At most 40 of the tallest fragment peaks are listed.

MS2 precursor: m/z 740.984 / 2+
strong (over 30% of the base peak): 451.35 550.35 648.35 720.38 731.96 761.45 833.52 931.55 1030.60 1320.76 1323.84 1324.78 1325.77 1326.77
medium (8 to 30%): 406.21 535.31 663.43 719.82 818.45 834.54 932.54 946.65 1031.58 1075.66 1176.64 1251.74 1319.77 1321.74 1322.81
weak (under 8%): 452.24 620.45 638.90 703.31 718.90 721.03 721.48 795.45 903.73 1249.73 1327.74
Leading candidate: (+304.21)-TEILGLVK(+304.21)
Confidence: firm, 99%
Next best: none close
Monoisotopic mass: 1479.9522 Da | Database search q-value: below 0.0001
Peak labels: y4 at 720.38, b7 at 1030.60, y1 at 451.35, b4 at 761.45, b6 at 931.55, b3 at 648.35, y2 at 550.35, y5 at 833.52, prec-H2O(2+) at 731.96, y6 at 946.65, b2 at 535.31, b5 at 818.45, y7 at 1075.66, b1 at 406.21, y3 at 663.43, b7 iso1 at 1031.58, y5 iso1 at 834.54, b6 iso1 at 932.54, y1 iso1 at 452.24, a3 at 620.45, y4-NH3 at 703.31

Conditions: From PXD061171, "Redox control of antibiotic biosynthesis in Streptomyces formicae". Species of origin: Streptomyces formicae. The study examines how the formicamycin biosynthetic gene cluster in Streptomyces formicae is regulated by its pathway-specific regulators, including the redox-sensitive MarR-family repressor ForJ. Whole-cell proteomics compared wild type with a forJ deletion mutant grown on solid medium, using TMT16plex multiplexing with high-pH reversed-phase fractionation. Sample conditions: material: whole-cell biomass; medium: SFM agar; time: 5 days growth. Enzyme: trypsin. The instrument in this experiment was Orbitrap Eclipse; ions were fragmented by CID. Fragment tolerance: 0.5 m/z.